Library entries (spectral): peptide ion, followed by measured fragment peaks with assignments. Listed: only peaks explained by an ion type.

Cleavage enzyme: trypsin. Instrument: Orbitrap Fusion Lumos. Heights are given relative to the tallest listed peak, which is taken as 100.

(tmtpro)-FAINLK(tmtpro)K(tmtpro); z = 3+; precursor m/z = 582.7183
305.214 [29] tag ion / 424.287 [9] a(1) / 451.320 [100] y(1) / 452.283 [27] b(1) /
523.319 [23] b(2) / 555.878 [9] y(4) 2+ / 636.406 [17] b(3) / 647.937 [13] y(6) 2+ /
648.421 [12] b(6) 2+ / 750.445 [18] b(4) / 863.531 [14] b(5) / 883.623 [7] y(2) /
1110.753 [8] y(4)
Reliability: very strong

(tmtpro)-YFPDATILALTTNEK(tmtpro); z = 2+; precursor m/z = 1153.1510
305.215 [17] tag ion / 385.170 [6] internal PDAT / 440.282 [24] a(1) / 451.320 [37] y(1) /
468.277 [100] b(1) / 580.361 [19] y(2) / 587.352 [27] a(2) / 615.344 [92] b(2) /
694.403 [19] y(3) / 795.451 [34] y(4) / 827.424 [47] b(4) / 878.496 [6] y(5)-H2O /
896.499 [46] y(5) / 898.460 [18] b(5) / 999.506 [30] b(6) / 1009.585 [33] y(6) /
1080.616 [37] y(7) / 1084.599 [7] a(7) / 1094.587 [9] b(7)-H2O / 1112.586 [28] b(7) /
1144.140 [8] precursor-H2O 2+ / 1193.702 [23] y(8) / 1225.679 [29] b(8) / 1296.714 [23] b(9) /
1306.791 [10] y(9) / 1407.838 [7] y(10) / 1409.801 [13] b(10) / 1478.865 [11] y(11) /
1492.840 [5] b(11)-H2O / 1690.939 [21] y(13) / 1838.019 [9] y(14) / 1854.983 [5] b(14)
Reliability: very strong

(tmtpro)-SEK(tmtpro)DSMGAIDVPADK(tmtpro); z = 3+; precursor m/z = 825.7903
284.122 [2] internal PAD / 305.214 [7] tag ion / 367.722 [11] y(4) 2+ / 392.246 [4] b(1) /
451.320 [30] y(1) / 521.288 [3] b(2) / 534.813 [26] b(4) 2+ / 566.347 [18] y(2) /
578.325 [8] b(5) 2+ / 637.384 [12] y(3) / 643.848 [10] b(6) 2+ / 672.361 [16] b(7) 2+ /
707.878 [32] b(8) 2+ / 734.436 [100] y(4) / 764.419 [15] b(9) 2+ / 821.933 [95] b(10) 2+ /
833.504 [20] y(5) / 871.467 [20] b(11) 2+ / 948.531 [16] y(6) / 1061.614 [3] y(7) /
1068.613 [5] b(4) / 1189.682 [4] y(9) / 1343.708 [2] b(7) / 1414.742 [4] b(8) /
1642.857 [10] b(10) / 1741.924 [4] b(11)
Reliability: very strong

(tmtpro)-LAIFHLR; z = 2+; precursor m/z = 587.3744
110.071 [95] immonium H / 175.118 [96] y(1) / 271.176 [10] y(2)-NH3 / 288.203 [13] y(2) /
305.213 [37] tag ion / 390.303 [16] a(1) / 398.218 [23] internal IFH / 408.234 [46] y(3)-NH3 /
418.298 [37] b(1) / 425.261 [37] y(3) / 443.776 [35] b(5) 2+ / 489.335 [47] b(2) /
555.303 [21] y(4)-NH3 / 572.328 [19] y(4) / 578.861 [52] precursor-NH3 2+ / 602.419 [71] b(3) /
685.411 [13] y(5) / 749.487 [100] b(4) / 756.451 [37] y(6) / 858.547 [11] a(5) /
886.548 [26] b(5)
Reliability: very strong

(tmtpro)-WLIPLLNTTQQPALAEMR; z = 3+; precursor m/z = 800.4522
169.097 [3] internal PA / 175.118 [4] y(1) / 183.148 [6] internal IP-CO / 198.088 [2] internal NT-H2O /
211.143 [10] internal IP / 216.097 [4] internal NT / 228.134 [2] internal LN / 230.112 [3] internal TQ /
257.123 [2] internal QQ / 282.181 [2] internal PAL / 305.215 [2] tag ion / 306.158 [13] y(2) /
311.171 [2] internal LNT-H2O / 324.227 [5] internal LIP / 329.182 [2] internal LNT / 353.218 [2] internal PALA /
358.172 [2] internal TQQ / 394.209 [4] y(7) 2+ / 435.201 [4] y(3) / 438.270 [7] internal PLLN /
449.234 [3] y(8)-H2O 2+ / 463.298 [4] a(1) / 482.258 [2] internal PALAE / 491.292 [19] b(1) /
506.237 [8] y(4) / 539.316 [1] internal PLLNT / 576.381 [3] a(2) / 604.377 [55] b(2) /
619.321 [6] y(5) / 689.465 [5] a(3) / 690.357 [5] y(6) / 717.460 [100] b(3) /
770.386 [3] y(7)-NH3 / 787.410 [64] y(7) / 814.512 [2] b(4) / 897.456 [3] y(8)-H2O /
898.445 [5] y(8)-NH3 / 899.596 [2] a(5) / 915.468 [16] y(8) / 927.595 [21] b(5) /
1012.684 [1] a(6) / 1026.501 [5] y(9)-NH3 / 1040.679 [6] b(6) / 1043.526 [15] y(9) /
1144.573 [12] y(10) / 1154.717 [2] b(7) / 1245.622 [6] y(11) / 1341.651 [2] y(12)-H2O /
1342.644 [3] y(12)-NH3 / 1359.664 [8] y(12) / 1472.741 [2] y(13)
Reliability: very strong